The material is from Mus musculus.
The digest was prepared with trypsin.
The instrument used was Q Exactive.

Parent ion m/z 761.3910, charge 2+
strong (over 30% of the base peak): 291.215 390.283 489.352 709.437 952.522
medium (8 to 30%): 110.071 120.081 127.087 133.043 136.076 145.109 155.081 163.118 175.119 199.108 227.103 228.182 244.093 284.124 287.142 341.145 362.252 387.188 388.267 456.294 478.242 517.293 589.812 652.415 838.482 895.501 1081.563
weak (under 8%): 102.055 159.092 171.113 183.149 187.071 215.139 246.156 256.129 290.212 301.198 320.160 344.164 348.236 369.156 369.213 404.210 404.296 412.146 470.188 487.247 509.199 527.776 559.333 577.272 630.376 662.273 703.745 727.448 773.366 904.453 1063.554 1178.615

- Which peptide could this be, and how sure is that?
  [Acetyl]-MLGPEGGEGYVVK[iTRAQ4plex] (0.99)

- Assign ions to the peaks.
  291.215 [y1], 390.283 [y2], 952.522 [y8], 709.437 [y5], 489.352 [y3], 227.103 [PE internal], 136.076 [immonium Y], 145.109 [cleaved tag], 284.124 [GPE internal], 199.108 [PE-CO internal], 155.081 [GP internal], 127.087 [GP-CO internal], 895.501 [y7], 1081.563 [y9], 287.142 [b2], 652.415 [y4], 341.145 [GPEG internal], 838.482 [y6], 244.093 [EGG internal], 589.812 [y10++], 187.071 [EG internal], 1178.615 [y10], 470.188 [PEGGE internal], 1063.554 [y9-H2O], 344.164 [b3], 102.055 [immonium E], 171.113 [LG internal], 320.160 [GYV internal]

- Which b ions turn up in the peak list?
  b2 and b3.

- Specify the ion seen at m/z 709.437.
  Ion y5 is the peak at m/z 709.437: the last 5 residues (GYVVK), charge 1+.

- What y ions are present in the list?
  y1, y2, y3, y4, y5, y6, y7, y8, y9 and y10.